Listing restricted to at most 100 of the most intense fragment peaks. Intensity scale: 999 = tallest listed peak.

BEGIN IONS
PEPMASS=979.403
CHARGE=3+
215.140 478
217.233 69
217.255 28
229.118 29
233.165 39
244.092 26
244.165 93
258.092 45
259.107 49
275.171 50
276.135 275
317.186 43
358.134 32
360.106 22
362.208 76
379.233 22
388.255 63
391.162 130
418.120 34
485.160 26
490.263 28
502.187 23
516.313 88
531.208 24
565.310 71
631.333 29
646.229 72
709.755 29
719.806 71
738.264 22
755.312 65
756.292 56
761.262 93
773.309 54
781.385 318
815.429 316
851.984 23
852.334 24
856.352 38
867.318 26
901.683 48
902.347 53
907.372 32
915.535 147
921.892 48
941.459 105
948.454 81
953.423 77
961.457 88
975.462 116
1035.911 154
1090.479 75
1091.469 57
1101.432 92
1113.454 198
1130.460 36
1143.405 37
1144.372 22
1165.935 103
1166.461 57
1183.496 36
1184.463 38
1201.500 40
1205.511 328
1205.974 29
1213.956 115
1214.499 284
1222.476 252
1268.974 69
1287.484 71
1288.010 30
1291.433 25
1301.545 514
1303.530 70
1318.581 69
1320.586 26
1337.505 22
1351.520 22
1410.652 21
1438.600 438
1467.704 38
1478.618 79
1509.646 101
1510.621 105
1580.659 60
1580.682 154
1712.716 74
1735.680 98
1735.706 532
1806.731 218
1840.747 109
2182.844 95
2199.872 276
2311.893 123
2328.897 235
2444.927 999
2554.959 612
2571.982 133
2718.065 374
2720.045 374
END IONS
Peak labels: {"y2": 275.171, "y3": 388.255, "y5": 516.313, "y6": 631.333, "y8": 815.429, "y9": 975.462, "y10": 1090.479, "y11": 1205.511, "y12": 1318.581, "y13": 1478.618, "y15": 1735.706, "y16": 1806.731, "b3": 358.134, "b5": 502.187, "b8": 773.309, "b9": 902.347, "b11": 1130.460, "b12": 1201.500, "y12-NH3": 1301.545, "b5-NH3": 485.160, "b12-H2O": 1183.496, "b12-NH3": 1184.463, "int DGA": 244.092, "int PC[Carbamidomethyl]C[Carbamidomethyl]": 418.120, "int PC[Carbamidomethyl]C[Carbamidomethyl]L": 531.208, "int PC[Carbamidomethyl]C[Carbamidomethyl]LD": 646.229, "int PC[Carbamidomethyl]C[Carbamidomethyl]LDD": 761.262}
Sequences that fit:
* DNQSGDGVEVEAPC[Carbamidomethyl]C[Carbamidomethyl]LDDC[Carbamidomethyl]PSDGALQK (98%)
Modified residues: carbamidomethylation on C14, carbamidomethylation on C15 and carbamidomethylation on C19 | Chemical formula: C115H182N34O50S3 | Calculated mass: 2935.1906 Da | Cleavages seen: 16 of 26 | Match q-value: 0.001 | Precursor neutral mass: 2935.187 Da

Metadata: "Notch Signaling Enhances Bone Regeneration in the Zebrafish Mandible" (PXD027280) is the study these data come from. This one is from Danio rerio. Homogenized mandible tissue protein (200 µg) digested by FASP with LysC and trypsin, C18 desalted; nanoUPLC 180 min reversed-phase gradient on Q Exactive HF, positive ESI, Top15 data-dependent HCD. Digestion was done with trypsin. Acquisition instrument: Q Exactive HF. Fragment peaks have been charge-reduced to 1+ wherever their charge could be determined.